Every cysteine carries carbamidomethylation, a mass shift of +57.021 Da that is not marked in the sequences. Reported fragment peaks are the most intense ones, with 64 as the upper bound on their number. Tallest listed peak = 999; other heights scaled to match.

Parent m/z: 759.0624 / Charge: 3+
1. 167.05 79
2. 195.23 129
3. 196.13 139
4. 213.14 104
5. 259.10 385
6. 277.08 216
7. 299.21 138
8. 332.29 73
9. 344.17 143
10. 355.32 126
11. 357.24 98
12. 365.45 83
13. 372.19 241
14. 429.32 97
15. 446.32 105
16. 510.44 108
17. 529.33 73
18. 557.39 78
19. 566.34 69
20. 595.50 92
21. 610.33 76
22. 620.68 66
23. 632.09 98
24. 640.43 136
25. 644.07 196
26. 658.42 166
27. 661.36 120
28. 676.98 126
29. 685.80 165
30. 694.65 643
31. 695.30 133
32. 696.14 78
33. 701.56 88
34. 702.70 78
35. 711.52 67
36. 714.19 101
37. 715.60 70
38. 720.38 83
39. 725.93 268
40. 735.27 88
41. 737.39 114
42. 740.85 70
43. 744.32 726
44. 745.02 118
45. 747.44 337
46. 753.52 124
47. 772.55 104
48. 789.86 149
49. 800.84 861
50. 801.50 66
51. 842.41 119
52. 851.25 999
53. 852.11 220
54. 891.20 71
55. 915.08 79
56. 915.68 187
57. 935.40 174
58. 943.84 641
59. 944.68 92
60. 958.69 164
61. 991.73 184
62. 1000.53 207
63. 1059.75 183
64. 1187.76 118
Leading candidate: EM(ox)LGQTLVTVQTGEAGKQVNR - 99%
Modified residues: oxidation on M2 | Molecular formula: C94H163N29O34S | Monoisotopic mass: 2274.1638 Da | Precursor mass error: +0.7 ppm | Share of listed intensity explained: 53% | Protein's organism: Methylorubrum extorquens | Measured neutral mass: 2274.165 Da
Explained peaks: y6 at 701.56; y7 at 772.55; y9 at 958.69; y10 at 1059.75; y11 at 1187.76; y12(2+) at 644.07; y13(2+) at 694.65; y14(2+) at 744.32; y15(2+) at 800.84; y16(2+) at 851.25; y17(2+) at 915.08; y18(2+) at 943.84; y19(2+) at 1000.53; b2 at 277.08; b4-18 at 429.32; b5-18 at 557.39; b6-18 at 658.42; y4(2+) or b2-18 at 259.10; parent-18(3+) at 753.52

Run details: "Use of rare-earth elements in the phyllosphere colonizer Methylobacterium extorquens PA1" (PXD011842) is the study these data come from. Sampled organism(s): Methylorubrum extorquens PA1. Sample conditions: strain: PA1; material: bacterial cells. Proteolysis: trypsin. Measured on Orbitrap Fusion (HCD). Expect fragment mass errors of up to 0.5 m/z.